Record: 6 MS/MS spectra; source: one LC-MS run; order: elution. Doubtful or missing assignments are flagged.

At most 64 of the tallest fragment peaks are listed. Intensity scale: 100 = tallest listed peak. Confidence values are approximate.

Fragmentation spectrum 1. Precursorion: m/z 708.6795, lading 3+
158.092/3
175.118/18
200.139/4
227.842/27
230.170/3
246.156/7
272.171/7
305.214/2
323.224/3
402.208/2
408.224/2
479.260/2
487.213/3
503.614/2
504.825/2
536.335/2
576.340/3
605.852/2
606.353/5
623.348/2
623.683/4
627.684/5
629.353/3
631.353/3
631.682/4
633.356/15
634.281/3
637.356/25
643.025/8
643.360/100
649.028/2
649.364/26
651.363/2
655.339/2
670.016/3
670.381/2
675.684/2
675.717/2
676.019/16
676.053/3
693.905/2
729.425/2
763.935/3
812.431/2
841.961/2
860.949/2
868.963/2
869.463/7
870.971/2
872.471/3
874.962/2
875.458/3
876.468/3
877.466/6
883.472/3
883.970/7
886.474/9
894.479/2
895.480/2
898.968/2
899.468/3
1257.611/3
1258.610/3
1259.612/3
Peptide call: (+304.21)-DRK(+304.21)PGSHAS(+79.97)S(+79.97)SAR
Match confidence: medium, 75%
Next best: (+304.21)-DRK(+304.21)PGSHAS(+79.97)SS(+79.97)AR (very low, 10%)
Observed mass: 2123.017 Da
Fragment annotation (top candidate): y1 +R 175.118 | y2 +A 246.156 | b2 +(+304.21)-DR 576.340 | b3++ +K(+304.21) 504.825 | b7++ 693.905 | b8++ +A 729.425 | y1-NH3 158.092 | y4-H3PO4 402.208 | b9-H3PO4++ 763.935 | p-H3PO4+++ 676.019 | whole tag 305.214

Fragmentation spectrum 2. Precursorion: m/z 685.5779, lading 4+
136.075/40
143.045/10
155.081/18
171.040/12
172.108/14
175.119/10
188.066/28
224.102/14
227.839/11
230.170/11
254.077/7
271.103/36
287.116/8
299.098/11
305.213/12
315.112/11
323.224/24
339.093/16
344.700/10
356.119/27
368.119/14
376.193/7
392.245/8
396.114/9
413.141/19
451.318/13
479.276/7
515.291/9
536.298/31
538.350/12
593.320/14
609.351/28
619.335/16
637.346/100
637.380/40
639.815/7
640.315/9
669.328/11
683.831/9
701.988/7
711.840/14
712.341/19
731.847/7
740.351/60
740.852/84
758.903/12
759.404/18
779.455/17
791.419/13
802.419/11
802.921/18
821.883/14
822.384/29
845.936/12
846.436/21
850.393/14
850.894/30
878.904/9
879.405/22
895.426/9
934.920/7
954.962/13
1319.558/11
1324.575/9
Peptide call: (+304.21)-SSGTPGC(+57.02)SSGTERPQS(+79.97)PGSSK(+304.21)
Match confidence: fairly high, 85%
Next best: (+304.21)-SSGTPGC(+57.02)SSGT(+79.97)ERPQSPGSSK(+304.21) (very low, 10%)
Observed mass: 2738.282 Da
Fragment annotation (top candidate): y1 +K(+304.21) 451.318 | y2 +S 538.350 | y5 +PGS 779.455 | b1 +(+304.21)-S 392.245 | b2 +S 479.276 | b3 +G 536.298 | b4 +T 637.346 | b6 +PG 791.419 | y12-H3PO4++ 758.903 | y13-H3PO4++ 802.419 | y14-H3PO4++ 845.936 | b4-H2O 619.335 | a4 609.351 | int PGC(+57.02) 315.112 | whole tag 305.213 | y12-H3PO4++ isotope 759.404 | y13-H3PO4++ isotope 802.921 | y14-H3PO4++ isotope 846.436

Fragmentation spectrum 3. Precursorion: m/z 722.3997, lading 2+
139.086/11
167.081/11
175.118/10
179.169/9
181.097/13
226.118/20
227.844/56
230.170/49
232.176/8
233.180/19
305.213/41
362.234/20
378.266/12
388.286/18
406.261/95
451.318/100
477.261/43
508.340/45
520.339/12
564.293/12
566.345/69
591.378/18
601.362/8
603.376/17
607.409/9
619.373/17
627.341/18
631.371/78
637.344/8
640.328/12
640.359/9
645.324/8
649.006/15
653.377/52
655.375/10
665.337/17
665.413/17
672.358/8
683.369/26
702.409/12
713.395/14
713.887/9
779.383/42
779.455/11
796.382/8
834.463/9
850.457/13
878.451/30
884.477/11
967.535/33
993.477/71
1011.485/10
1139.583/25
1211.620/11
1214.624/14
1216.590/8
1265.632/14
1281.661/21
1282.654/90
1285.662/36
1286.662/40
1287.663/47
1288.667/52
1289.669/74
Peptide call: (+304.21)-GDSTNVDK(+304.21)
Match confidence: high, 99%
Observed mass: 1442.785 Da
Fragment annotation: y1 +K(+304.21) 451.318 | y2 +D 566.345 | y3 +V 665.413 | y4 +N 779.455 | y6 +ST 967.535 | b1 +(+304.21)-G 362.234 | b2 +D 477.261 | b3 +S 564.293 | b4 +T 665.337 | b5 +N 779.383 | b6 +V 878.451 | b7 +D 993.477 | a4 637.344 | a6 850.457 | p-H2O++ 713.395 | p-NH3++ 713.887 | whole tag 305.213

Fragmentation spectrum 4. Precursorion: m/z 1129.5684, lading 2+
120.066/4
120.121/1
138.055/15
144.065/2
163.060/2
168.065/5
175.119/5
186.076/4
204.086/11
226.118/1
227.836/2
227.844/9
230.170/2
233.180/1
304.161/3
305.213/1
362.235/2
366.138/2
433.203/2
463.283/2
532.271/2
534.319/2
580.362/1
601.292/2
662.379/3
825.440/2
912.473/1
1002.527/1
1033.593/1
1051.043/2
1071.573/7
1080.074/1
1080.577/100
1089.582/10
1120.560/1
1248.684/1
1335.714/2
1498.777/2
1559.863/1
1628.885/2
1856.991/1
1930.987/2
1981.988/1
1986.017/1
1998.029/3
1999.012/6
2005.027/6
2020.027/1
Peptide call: (+304.21)-GTAQYSSQK(+304.21)S(+79.97)VEER
Match confidence: high, 99%
Observed mass: 2257.122 Da
Fragment annotation: y1 +R 175.119 | y2 +E 304.161 | y3 +E 433.203 | y4 +V 532.271 | b1 +(+304.21)-G 362.235 | b2 +T 463.283 | b3 +A 534.319 | b4 +Q 662.379 | b5 +Y 825.440 | b6 +S 912.473 | b9 +SQK(+304.21) 1559.863 | y5-H3PO4 601.292 | y6-H3PO4 1033.593 | y8-H3PO4 1248.684 | y9-H3PO4 1335.714 | y10-H3PO4 1498.777 | b10-H3PO4 1628.885 | b12-H3PO4 1856.991 | p-H3PO4++ 1080.577 | p-H2O++ 1120.560 | whole tag 305.213

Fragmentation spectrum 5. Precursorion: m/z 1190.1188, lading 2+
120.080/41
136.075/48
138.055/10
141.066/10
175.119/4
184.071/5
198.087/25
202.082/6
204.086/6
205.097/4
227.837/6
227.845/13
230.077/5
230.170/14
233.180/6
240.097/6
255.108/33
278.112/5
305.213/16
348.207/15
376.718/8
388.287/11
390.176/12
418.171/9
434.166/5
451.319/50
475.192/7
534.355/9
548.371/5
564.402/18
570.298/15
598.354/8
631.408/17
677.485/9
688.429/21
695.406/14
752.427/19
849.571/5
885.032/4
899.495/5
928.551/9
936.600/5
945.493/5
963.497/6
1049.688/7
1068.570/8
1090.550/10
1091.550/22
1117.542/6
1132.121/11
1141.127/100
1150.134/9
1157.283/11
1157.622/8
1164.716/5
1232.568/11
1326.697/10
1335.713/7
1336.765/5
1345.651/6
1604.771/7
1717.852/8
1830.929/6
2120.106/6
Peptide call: (+42.01)-AS(+79.97)GADSK(+304.21)GDDLSTAILK(+304.21)
Match confidence: medium, 80%
Next best: (+42.01)-ASGADS(+79.97)K(+304.21)GDDLSTAILK(+304.21) (very low, 20%)
Observed mass: 2378.223 Da
Fragment annotation (top candidate): y1 +K(+304.21) 451.319 | y2 +L 564.402 | y3 +I 677.485 | y5 +TA 849.571 | y6 +S 936.600 | y7 +L 1049.688 | y8 +D 1164.716 | y10 +GD 1336.765 | y11++ +K(+304.21) 885.032 | y12++ +S 928.551 | b3-H3PO4 240.097 | b7-H3PO4 945.493 | b9-H3PO4 1117.542 | b10-H3PO4 1232.568 | b11-H3PO4 1345.651 | b14-H3PO4 1604.771 | b15-H3PO4 1717.852 | b16-H3PO4 1830.929 | p-H3PO4++ 1141.127 | whole tag 305.213

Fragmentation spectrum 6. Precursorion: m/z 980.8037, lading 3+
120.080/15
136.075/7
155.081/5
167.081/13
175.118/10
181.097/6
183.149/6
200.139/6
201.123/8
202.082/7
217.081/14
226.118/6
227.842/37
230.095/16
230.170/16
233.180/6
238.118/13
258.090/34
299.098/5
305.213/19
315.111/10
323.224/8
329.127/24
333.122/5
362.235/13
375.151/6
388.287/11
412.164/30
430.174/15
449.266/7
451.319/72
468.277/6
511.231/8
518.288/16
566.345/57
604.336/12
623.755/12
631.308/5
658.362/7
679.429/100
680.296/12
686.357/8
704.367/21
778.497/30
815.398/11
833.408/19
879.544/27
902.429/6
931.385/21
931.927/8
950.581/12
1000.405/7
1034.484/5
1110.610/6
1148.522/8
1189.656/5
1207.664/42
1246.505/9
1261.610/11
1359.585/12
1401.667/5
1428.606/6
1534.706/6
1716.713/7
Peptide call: (+304.21)-GSS(+79.97)WESNNLSADTPC(+57.02)ATVLDK(+304.21)
Match confidence: fairly high, 95%
Observed mass: 2939.389 Da
Fragment annotation: y1 +K(+304.21) 451.319 | y2 +D 566.345 | y3 +L 679.429 | y4 +V 778.497 | y5 +T 879.544 | y6 +A 950.581 | y7 +C(+57.02) 1110.610 | y8 +P 1207.664 | y8++ 604.336 | b1 +(+304.21)-G 362.235 | b2 +S 449.266 | b5 +S(+79.97)WE 931.385 | b8 +SNN 1246.505 | b9 +L 1359.585 | y8-H2O 1189.656 | b3-H3PO4 518.288 | b4-H3PO4 704.367 | b5-H3PO4 833.408 | b6-H2O 1000.405 | b7-H3PO4 1034.484 | b8-H3PO4 1148.522 | b9-H3PO4 1261.610 | b10-H2O 1428.606 | b12-H3PO4 1534.706 | b13-NH3 1716.713 | int LS 201.123 | int SN 202.082 | int ES 217.081 | int PC(+57.02)-CO 230.095 | int PC(+57.02) 258.090 | int C(+57.02)AT-H2O 315.111 | int PC(+57.02)A 329.127 | int C(+57.02)AT 333.122 | int SADT 375.151 | int TPC(+57.02)A 430.174 | whole tag 305.213

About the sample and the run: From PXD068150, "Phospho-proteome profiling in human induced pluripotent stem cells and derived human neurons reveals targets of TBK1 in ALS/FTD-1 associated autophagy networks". The sample originates from Homo sapiens. The study identifies TBK1 phosphorylation targets linked to ALS/FTD by comparing isogenic induced pluripotent stem cell lines with different TBK1 genotypes, both as proliferating stem cells and as induced excitatory neurons. Samples were multiplexed with TMTpro 18-plex labels and analysed by phosphoproteomics normalised to protein abundance. Recorded for this sample: method: TMTpro 18-plex, Orbitrap HCD MS2. Proteins were cut into peptides with trypsin. Fragmentation by HCD.